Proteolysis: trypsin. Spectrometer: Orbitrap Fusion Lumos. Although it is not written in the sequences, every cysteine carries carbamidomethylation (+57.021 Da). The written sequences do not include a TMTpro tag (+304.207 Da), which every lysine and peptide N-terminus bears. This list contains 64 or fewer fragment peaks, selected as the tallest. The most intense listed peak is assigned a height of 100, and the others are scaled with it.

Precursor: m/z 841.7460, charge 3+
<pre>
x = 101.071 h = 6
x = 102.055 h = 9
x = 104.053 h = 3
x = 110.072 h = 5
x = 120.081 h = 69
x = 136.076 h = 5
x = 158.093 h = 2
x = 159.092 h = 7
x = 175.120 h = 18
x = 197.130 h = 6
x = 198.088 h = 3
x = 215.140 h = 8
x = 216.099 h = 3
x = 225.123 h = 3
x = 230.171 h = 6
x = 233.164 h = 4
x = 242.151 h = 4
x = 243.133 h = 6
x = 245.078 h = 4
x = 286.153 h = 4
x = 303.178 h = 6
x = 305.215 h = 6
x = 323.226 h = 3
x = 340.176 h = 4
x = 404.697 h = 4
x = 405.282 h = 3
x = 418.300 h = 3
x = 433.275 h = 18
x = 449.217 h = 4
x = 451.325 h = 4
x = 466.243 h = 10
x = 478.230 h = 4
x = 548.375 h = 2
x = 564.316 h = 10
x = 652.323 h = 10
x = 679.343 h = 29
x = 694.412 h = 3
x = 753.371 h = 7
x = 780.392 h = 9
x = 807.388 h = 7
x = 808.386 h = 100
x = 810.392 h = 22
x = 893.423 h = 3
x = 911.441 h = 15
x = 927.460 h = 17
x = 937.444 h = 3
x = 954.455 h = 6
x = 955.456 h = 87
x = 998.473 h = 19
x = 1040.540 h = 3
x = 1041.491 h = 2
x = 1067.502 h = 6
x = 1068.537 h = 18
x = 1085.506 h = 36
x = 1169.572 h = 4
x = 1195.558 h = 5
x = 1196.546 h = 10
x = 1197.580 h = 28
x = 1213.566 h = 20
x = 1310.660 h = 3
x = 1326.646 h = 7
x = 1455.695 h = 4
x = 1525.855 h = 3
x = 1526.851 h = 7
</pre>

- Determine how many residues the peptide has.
  Peptide length = 18 residues.

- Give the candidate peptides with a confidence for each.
  QMDEFIEIQSSTGTWYQR 99%

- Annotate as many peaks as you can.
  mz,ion
808.39,b_4
955.46,b_5
120.08,imm. F
1085.51,y_9
679.34,b_3
1197.58,b_7
810.39,y_6
1213.57,y_10
998.47,y_8
433.28,b_1
175.12,y_1
1068.54,b_6
927.46,a_5
911.44,y_7
1196.55,y_10-NH3
564.32,b_2
652.32,y_4
466.24,y_3
780.39,a_4
102.06,imm. E
215.14,internal IE-CO
1326.65,y_11
159.09,imm. W
753.37,y_5
243.13,internal IE
101.07,imm. Q
303.18,y_2
1067.50,y_9-H2O
305.22,whole tag
1195.56,y_10-H2O
136.08,imm. Y
245.08,internal DE
449.22,y_3-NH3
1455.70,y_12
286.15,y_2-NH3
242.15,internal IQ
937.44,b_5-H2O
104.05,imm. M
1040.54,a_6
198.09,internal QS-H2O
893.42,y_7-H2O
225.12,internal IE-H2O
1310.66,b_8
216.10,internal QS
405.28,a_1
158.09,y_1-NH3

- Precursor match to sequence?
  Computed m/z 841.7430, giving +3.5 ppm error.

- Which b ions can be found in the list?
  b1, b2, b3, b4, b5, b6, b7 and b8.